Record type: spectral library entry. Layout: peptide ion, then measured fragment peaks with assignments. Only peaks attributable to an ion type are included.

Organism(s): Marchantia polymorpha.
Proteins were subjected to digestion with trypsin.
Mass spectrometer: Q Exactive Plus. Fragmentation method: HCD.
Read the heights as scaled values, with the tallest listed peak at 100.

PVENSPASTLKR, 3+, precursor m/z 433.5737
102.055|17[immonium E] 169.133|100[a(2)] 175.119|83[y(1)] 197.128|29[b(2)] 386.737|57[y(7)^2+]
430.253|18[y(8)^2+] 509.236|26[b(5)-18] 517.349|22[y(4)] 527.246|50[b(5)] 542.791|24[y(10)-18^2+]
551.796|17[y(10)^2+] 604.377|73[y(5)] 675.413|36[y(6)] 772.465|54[y(7)]
Chance of being right: 99%